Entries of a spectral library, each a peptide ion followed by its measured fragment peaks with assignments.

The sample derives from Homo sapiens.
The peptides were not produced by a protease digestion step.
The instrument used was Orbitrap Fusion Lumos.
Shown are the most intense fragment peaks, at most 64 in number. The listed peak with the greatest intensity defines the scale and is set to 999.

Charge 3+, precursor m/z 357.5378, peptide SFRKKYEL
120.081 139 Imm-F
129.102 160
132.102 404 y(1)
136.076 765 Imm-Y
195.113 89
197.128 98
207.113 563 a(2)
235.108 57 b(2)
243.134 142 y(2)-H2O
257.128 163
265.118 85
268.176 50
285.203 47
287.150 84
293.113 98
306.684 67
311.123 75
391.209 172 b(3)
451.766 87
460.774 74
519.304 266 b(4)
524.330 69
536.331 296
560.368 126 internal-FRKK
629.389 261 b(5)-H2O
647.402 699 b(5)
659.397 113
671.402 66
688.382 49
705.407 255
723.429 249
740.419 223
758.432 344
761.444 198
763.457 53
765.440 161
776.443 117
782.469 608 a(6)
792.451 825 b(6)-H2O
806.468 568
810.463 701 b(6)
815.461 170
824.478 225
828.475 177
834.465 259
848.477 457
850.528 110
852.473 423
870.484 322
876.472 221
893.497 827
911.508 759 a(7)
919.537 223
921.487 379 b(7)-H2O
937.560 365
939.503 860 b(7)
957.514 668
965.555 350 y(7)-H2O
979.570 264
983.567 558 y(7)
1006.582 613
1007.557 63
1024.591 999
1070.597 255 precursor
ID confidence: secure

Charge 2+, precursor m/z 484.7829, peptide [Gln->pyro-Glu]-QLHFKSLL
110.071 73 Imm-H
120.080 24 Imm-F
129.102 26
132.102 136 y(1)
151.965 35
173.128 29
183.149 22
185.692 17
199.180 22
201.123 38
206.045 17
225.144 22
239.130 22
241.683 16
245.185 44 y(2)
257.131 141
257.704 19
260.243 17
276.170 33
293.178 33
334.186 46 a(3)
338.304 17
344.680 54
353.686 56 b(6)-H2O(2+)
362.181 289 b(3)
410.228 58 b(7)-H2O(2+)
413.229 22 internal-HFK
417.779 22
421.009 22
428.190 20
428.239 53
428.731 182
432.574 24
433.764 27
452.773 25
460.311 58 y(4)
477.435 22
481.254 35 a(4)
509.245 108 b(4)
523.040 26
543.613 22
607.383 135 y(5)
613.345 31
637.345 146 b(5)
657.586 28
688.355 58
706.368 57 b(6)-H2O
714.822 25
724.378 166 b(6)
725.371 37
744.437 216 y(6)
754.918 30
759.403 35
791.453 104
807.808 30
809.464 628 a(7)
819.463 71
820.444 29 b(7)-NH3
837.453 259 b(7)
856.456 70
865.658 27
922.549 172
950.543 92
968.553 999 precursor
ID confidence: secure

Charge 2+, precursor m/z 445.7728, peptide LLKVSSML
104.053 137 Imm-M
120.081 229
129.102 136
132.102 330 y(1)
133.086 43
159.091 55
167.055 87
188.070 90
191.118 57
199.180 335 a(2)
205.097 73
225.042 56
227.175 86 b(2)
241.082 41
242.185 47
261.995 89
262.011 54
263.142 58 y(2)
306.110 42 internal-SSM
310.051 77
327.201 53
341.017 160
342.225 160
359.027 999
387.166 43
398.157 43
402.234 56 internal-KVSS
404.242 42
422.274 43
427.301 53
429.091 62
452.213 61
454.340 68 b(4)
457.275 46
470.224 62
477.655 43
489.701 42
505.280 64
505.903 53
515.264 41
517.854 42
533.274 138
535.382 45
540.671 43
541.372 62 b(5)
544.201 42
565.293 45
583.307 50
601.391 43
628.402 150 b(6)
642.366 51
645.371 46
646.359 78 y(6)-H2O
660.375 79
664.369 593 y(6)
672.427 62
673.239 64
699.823 44
732.759 48
759.440 175 b(7)
777.451 111 y(7)
805.086 50
859.168 120
891.538 119
ID confidence: secure

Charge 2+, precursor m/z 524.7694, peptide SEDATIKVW
120.081 141
126.055 69
129.102 231
132.102 41
136.075 60
154.049 109
159.091 40 Imm-W
166.086 39
171.076 181
173.092 43 internal-AT
178.145 43
188.070 349
189.087 950 a(2)
199.071 50 b(2)-H2O
201.087 55
205.097 286 y(1)
217.082 842 b(2)
233.164 235
242.186 118 internal-IK
243.133 117
261.159 124
265.085 47
268.165 48
270.107 86 internal-DAT-H2O
288.119 129 internal-DAT
304.164 121 y(2)
314.098 67 b(3)-H2O
332.108 535 b(3)
336.253 51
343.234 56 internal-TIK
373.208 38
383.192 153
401.203 127 internal-DATI
403.145 103 b(4)
407.726 67 y(7)-H2O(2+)
432.260 383 y(3)
442.301 213 internal-TIKV
486.181 118 b(5)-H2O
504.193 42 b(5)
513.340 160
529.297 74
545.343 240 y(4)
581.256 58
591.251 59
599.266 103 b(6)-H2O
610.355 113
617.277 61 b(6)
628.365 631
646.392 401 y(5)
668.337 44
673.503 113
675.378 65
717.426 238 y(6)
739.398 48
768.424 56
786.448 109
787.457 414
788.293 55
814.446 123 y(7)-H2O
826.429 119 b(8)-H2O
832.454 999 y(7)
844.441 342 b(8)
916.501 38
1048.604 115
ID confidence: secure